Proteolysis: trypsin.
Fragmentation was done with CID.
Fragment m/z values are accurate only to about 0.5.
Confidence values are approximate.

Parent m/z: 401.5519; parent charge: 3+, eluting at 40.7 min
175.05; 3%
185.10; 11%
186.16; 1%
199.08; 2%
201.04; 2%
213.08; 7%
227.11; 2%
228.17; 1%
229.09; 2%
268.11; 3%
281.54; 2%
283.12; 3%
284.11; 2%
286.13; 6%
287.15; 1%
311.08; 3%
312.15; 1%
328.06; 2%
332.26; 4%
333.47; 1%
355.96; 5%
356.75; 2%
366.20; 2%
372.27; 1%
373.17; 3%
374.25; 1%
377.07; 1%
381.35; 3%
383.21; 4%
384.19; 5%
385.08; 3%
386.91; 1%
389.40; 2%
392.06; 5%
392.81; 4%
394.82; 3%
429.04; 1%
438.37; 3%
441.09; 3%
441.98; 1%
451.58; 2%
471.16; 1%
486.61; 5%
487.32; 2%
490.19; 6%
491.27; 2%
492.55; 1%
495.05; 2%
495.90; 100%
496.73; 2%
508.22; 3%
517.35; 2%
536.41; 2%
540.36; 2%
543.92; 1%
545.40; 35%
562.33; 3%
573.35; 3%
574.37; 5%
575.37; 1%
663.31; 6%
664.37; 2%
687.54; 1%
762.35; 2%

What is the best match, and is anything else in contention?
* LVDLVTYDHK, probability 0.99

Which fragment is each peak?
562.33 y(4)
663.31 y(5)
332.26 y(5)^2
438.37 y(7)^2
495.90 y(8)^2
545.40 y(9)^2
213.08 b(2)
328.06 b(3)
185.10 a(2)
664.37 y(5) isotope

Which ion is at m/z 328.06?
mz=328.06; ion=b(3); description=the first 3 residues (LVD), charge 1+

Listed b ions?
b2 and b3.

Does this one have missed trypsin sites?
It has none.

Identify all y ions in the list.
y4, y5, y7, y8 and y9.